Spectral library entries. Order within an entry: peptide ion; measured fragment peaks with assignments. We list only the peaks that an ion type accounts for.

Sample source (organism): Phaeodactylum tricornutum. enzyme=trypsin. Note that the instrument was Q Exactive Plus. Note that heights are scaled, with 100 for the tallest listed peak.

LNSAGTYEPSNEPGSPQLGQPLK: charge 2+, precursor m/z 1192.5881
202.080 7 internal-NS
228.133 9 b2+
293.111 10 internal-YE
297.153 9 b3-H2O+
299.133 10 internal-PSN
315.163 7 b3+
357.247 39 y3+
428.174 15 internal-EPSN
524.279 14 internal-PQLGQ
526.256 7 b6-H2O+
542.327 17 y5+
580.304 6 internal-PGSPQL
655.409 15 y6+
690.303 7 b7-NH3+
774.896 8 y15++
818.369 9 b8-H2O+
819.350 12 b8-NH3+
836.370 7 b8+
880.520 51 y8+
1024.577 7 y10+
1104.601 6 y11-NH3+
1121.625 93 y11+
1232.664 6 y12-H2O+
1250.668 11 y12+
1451.739 8 y14+
1530.783 6 y15-H2O+
1531.761 16 y15-NH3+
1548.792 100 y15+
1659.831 7 y16-H2O+
1660.811 6 y16-NH3+
1677.835 15 y16+
1840.884 10 y17+
ID confidence: 99%